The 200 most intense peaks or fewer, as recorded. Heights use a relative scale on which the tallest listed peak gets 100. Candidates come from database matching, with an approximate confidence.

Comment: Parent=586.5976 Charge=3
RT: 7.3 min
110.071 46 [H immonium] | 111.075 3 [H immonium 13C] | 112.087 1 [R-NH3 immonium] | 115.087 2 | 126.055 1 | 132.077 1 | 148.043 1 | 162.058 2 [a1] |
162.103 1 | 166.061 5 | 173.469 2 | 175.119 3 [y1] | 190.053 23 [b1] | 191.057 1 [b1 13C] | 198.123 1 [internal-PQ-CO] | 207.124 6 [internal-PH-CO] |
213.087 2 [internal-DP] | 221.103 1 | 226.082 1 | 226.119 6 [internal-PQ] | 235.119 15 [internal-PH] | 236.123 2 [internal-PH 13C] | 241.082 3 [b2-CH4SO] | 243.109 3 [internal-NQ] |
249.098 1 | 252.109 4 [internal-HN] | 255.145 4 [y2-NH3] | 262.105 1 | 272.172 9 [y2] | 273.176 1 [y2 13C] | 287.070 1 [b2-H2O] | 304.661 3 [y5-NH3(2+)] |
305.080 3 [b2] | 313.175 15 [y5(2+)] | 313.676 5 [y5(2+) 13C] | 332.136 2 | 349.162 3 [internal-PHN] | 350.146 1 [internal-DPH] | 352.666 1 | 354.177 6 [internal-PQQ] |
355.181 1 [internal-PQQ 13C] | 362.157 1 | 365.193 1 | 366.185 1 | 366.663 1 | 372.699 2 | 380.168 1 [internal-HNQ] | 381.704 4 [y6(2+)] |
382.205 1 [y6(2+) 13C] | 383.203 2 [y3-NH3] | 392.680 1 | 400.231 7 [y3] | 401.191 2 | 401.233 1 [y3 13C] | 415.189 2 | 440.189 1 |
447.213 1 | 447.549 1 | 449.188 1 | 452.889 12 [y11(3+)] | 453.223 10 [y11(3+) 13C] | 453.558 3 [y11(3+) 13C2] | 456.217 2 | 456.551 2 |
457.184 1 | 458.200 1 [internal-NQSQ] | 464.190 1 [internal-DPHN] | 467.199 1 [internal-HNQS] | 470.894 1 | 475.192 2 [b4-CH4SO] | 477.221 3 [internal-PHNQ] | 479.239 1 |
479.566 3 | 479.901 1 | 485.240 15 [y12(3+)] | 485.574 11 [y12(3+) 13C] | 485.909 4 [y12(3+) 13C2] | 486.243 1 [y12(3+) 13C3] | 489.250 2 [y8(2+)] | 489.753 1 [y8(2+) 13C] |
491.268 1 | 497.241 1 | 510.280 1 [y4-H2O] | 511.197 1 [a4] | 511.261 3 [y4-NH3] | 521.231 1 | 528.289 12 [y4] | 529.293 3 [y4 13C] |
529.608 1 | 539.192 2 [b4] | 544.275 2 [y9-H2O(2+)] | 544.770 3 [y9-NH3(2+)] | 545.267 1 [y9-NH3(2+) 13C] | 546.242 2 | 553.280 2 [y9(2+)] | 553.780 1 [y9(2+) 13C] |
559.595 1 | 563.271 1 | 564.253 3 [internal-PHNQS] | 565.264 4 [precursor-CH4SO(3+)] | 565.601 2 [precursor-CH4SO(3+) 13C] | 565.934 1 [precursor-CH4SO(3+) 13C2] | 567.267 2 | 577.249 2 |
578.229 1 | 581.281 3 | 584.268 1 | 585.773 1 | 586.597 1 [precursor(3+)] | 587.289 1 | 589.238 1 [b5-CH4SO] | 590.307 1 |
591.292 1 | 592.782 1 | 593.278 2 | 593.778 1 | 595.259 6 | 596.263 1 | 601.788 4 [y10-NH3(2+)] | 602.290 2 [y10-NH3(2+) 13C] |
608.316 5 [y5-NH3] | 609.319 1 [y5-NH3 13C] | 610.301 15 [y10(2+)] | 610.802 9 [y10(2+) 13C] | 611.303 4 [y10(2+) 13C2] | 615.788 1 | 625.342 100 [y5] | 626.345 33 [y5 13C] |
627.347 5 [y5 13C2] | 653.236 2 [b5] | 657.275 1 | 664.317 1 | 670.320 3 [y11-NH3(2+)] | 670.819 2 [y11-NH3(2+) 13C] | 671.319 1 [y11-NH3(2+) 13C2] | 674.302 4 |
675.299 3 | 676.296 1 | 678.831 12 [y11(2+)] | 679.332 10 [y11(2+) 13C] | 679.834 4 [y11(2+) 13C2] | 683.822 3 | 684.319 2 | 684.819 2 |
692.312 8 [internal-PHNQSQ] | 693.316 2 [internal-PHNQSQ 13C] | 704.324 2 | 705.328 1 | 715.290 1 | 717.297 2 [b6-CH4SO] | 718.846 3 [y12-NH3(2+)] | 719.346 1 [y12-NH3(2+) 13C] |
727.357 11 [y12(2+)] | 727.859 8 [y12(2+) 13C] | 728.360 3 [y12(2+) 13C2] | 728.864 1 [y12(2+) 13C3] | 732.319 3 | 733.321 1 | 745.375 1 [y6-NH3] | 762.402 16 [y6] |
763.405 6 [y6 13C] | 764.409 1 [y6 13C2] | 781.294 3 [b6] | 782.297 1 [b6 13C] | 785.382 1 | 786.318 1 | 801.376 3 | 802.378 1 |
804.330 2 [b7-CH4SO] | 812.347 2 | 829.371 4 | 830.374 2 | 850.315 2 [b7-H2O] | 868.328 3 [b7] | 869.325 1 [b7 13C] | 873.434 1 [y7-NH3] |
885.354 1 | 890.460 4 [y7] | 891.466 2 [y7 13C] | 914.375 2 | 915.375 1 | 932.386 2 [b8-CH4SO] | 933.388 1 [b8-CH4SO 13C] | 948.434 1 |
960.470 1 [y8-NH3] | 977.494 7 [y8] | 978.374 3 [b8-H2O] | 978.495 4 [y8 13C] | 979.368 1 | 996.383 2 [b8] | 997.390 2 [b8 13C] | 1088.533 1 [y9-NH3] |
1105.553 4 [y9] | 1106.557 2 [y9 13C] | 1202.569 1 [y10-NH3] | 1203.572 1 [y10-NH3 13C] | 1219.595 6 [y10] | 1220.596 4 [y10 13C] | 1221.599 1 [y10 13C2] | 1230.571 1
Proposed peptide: (ac)-M(ox)DPHNQSQHPQQPR
Reliability: high
PTMs: acetylation on the N-terminus and oxidation on M1; Elemental formula: C71H108N26O25S; Theoretical neutral mass: 1756.7700 Da; Precursor error: +0.6 ppm; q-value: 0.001; Protein's organism: Chaetomium thermophilum; Observed mass: 1756.771 Da; Order not fixed by the main ion series: none

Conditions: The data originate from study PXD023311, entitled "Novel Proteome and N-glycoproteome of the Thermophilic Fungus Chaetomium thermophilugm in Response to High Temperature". organism=Thermochaetoides thermophila. Conditions of this sample: strain: CGMCC 3.17990; material: mycelium; medium: CCM medium; time: 3 days growth; temperature: 30, 50 and 55 °C mixed in one TMT set; fraction: 3. Protein cleavage by trypsin. Tandem mass spectra were obtained on Q Exactive Plus by means of HCD fragmentation.